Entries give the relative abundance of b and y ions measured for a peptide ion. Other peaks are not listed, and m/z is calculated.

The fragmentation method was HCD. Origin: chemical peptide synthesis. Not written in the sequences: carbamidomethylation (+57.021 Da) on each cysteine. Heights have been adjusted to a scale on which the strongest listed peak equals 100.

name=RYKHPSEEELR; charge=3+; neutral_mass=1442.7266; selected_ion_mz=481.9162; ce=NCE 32
#,Mass,RelativeIntensity,Annotation
1,762.363,100,y6
2,430.211,86,y7^2
3,585.326,82,b4
4,859.416,58,y7
5,675.331,39,y5
6,288.203,28,y2
7,448.267,24,b3
8,546.288,20,y4
9,175.119,17,y1
10,578.773,15,b9^2
11,341.693,8,b5^2
12,417.246,8,y3
13,385.209,7,b6^2
14,293.166,5,b4^2
15,514.251,5,b8^2
16,320.172,4,b2
17,498.741,4,y8^2
18,449.730,3,b7^2
19,635.315,2,b10^2
20,996.474,2,y8

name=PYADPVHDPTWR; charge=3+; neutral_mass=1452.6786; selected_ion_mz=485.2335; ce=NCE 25
#,Mass,RelativeIntensity,Annotation
1,504.257,100,y8^2
2,678.820,100,y11^2
3,597.289,83,y10^2
4,559.299,81,y4
5,406.196,62,y6^2
6,447.187,52,b4
7,448.201,49,b8^2
8,674.326,32,y5
9,811.385,24,y6
10,261.123,20,b2
11,390.687,18,b7^2
12,643.309,18,b6
13,561.770,17,y9^2
14,544.240,8,b5
15,332.160,7,b3
16,175.119,4,y1
17,1007.506,4,y8
18,280.153,3,y4^2
19,455.730,3,y7^2
20,462.246,2,y3
21,910.453,2,y7

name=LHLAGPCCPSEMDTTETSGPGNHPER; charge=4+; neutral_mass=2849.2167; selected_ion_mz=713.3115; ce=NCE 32
#,Mass,RelativeIntensity,Annotation
1,401.214,100,y3
2,492.293,92,b5
3,863.412,64,y8
4,251.150,58,b2
5,1051.492,57,y10
6,909.407,52,b8
7,950.444,52,y9
8,806.390,50,y7
9,749.376,47,b7
10,971.416,42,y18^2
11,364.234,39,b3
12,175.119,37,y1
13,538.273,35,y4
14,1180.534,34,y11
15,435.271,32,b4
16,432.210,26,y8^2
17,814.852,25,y15^2
18,1281.582,24,y12
19,589.346,23,b6
20,403.699,22,y7^2
21,691.818,22,y13^2
22,526.249,20,y10^2
23,475.726,18,y9^2
24,922.889,18,y17^2
25,1382.630,18,y13
26,375.192,16,b7^2
27,455.207,16,b8^2
28,879.373,16,y16^2
29,652.316,15,y5
30,709.338,15,y6
31,1497.656,14,y14
32,647.946,13,y18^3
33,295.176,12,b6^2
34,590.771,11,y11^2
35,641.295,9,y12^2
36,1222.534,8,b11

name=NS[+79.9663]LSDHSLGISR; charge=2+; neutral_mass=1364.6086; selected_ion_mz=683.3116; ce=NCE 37
#,Mass,RelativeIntensity,Annotation
1,632.373,100,y6
2,971.490,86,y9
3,769.432,81,y7
4,432.257,45,y4
5,545.341,42,y5
6,884.458,34,y8
7,175.119,28,y1
8,385.219,25,y7^2
9,262.151,18,y2
10,486.249,16,y9^2
11,542.791,11,y10^2
12,442.733,10,y8^2
13,375.235,5,y3
14,282.049,4,b2
15,1084.575,3,y10

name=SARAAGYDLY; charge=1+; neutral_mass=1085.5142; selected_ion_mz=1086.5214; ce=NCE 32
#,Mass,RelativeIntensity,Annotation
1,792.363,100,b8
2,315.178,12,b3
3,905.448,6,b9
4,677.337,3,b7
5,295.165,2,y2
6,386.215,2,b4
7,514.273,2,b6
8,701.314,2,y6
9,928.452,2,y8

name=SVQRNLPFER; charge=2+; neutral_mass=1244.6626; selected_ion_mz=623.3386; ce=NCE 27
#,Mass,RelativeIntensity,Annotation
1,1071.558,100,b9
2,175.119,92,y1
3,548.283,61,y4
4,698.394,57,b6
5,775.410,33,y6
6,661.367,21,y5
7,942.516,21,b8
8,471.267,15,b4
9,585.310,13,b5
10,187.108,11,b2
11,536.283,9,b9^2
12,398.227,8,b7^2
13,304.162,6,y2
14,530.288,6,y8^2
15,466.259,4,y7^2

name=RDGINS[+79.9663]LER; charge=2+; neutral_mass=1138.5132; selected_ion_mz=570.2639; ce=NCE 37
#,Mass,RelativeIntensity,Annotation
1,175.119,100,y1
2,272.135,23,b2
3,417.246,18,y3
4,442.241,18,b4
5,556.284,18,b5
6,304.162,10,y2
7,329.157,6,b3

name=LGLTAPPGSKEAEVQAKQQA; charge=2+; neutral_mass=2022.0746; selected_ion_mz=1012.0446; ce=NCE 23
#,Mass,RelativeIntensity,Annotation
1,784.407,100,y15^2
2,967.521,52,b19^2
3,903.491,37,b18^2
4,1567.807,21,y15
5,456.282,20,b5
6,346.172,12,y3
7,819.926,12,y16^2
8,839.462,12,b17^2
9,474.267,10,y4
10,545.304,9,y5
11,673.363,8,y6
12,870.450,8,y17^2
13,1677.917,7,b17
14,739.896,6,b15^2
15,772.431,6,y7
16,1350.726,6,b14
17,1478.785,6,b15
18,775.415,5,b16^2
19,1251.658,5,b13
20,1549.822,5,b16
21,553.334,4,b6
22,926.992,4,y18^2
23,972.511,3,y9
24,1051.578,3,b11
25,1470.755,3,y14
26,385.245,2,b4
27,675.867,2,b14^2
28,794.441,2,b9
29,901.474,2,y8
30,955.503,2,y19^2
31,1101.553,2,y10
32,1122.615,2,b12
33,284.197,1,b3
34,1638.845,1,y16

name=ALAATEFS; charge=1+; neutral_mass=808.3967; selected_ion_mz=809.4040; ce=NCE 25
#,Mass,RelativeIntensity,Annotation
1,557.293,100,b6
2,704.361,98,b7
3,428.250,32,b5
4,554.246,26,y5
5,327.203,24,b4
6,483.209,21,y4
7,256.166,19,b3
8,253.118,17,y2

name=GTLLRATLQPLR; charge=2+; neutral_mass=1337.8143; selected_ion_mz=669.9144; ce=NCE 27
#,Mass,RelativeIntensity,Annotation
1,175.119,100,y1
2,954.584,94,y8
3,1164.710,61,b11
4,798.483,45,y7
5,385.256,42,y3
6,541.346,21,b5
7,727.446,18,y6
8,272.160,12,b3
9,513.314,12,y4
10,590.880,12,y10^2
11,626.398,12,y5
12,826.515,12,b8
13,477.790,9,b9^2
14,526.317,9,b10^2

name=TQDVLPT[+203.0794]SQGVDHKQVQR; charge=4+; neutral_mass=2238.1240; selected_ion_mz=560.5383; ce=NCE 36
#,Mass,RelativeIntensity,Annotation
1,345.140,100,b3
2,230.114,66,b2
3,795.458,62,y6
4,641.337,52,y11^2
5,1066.575,35,y9
6,910.485,33,y7
7,530.305,32,y4
8,444.209,30,b4
9,175.119,24,y1
10,658.399,24,y5
11,398.233,20,y6^2
12,303.178,16,y2
13,557.293,8,b5
14,402.246,7,y3
15,533.791,7,y9^2
16,632.338,7,y15^3
17,597.821,6,y10^2
18,1281.666,5,y11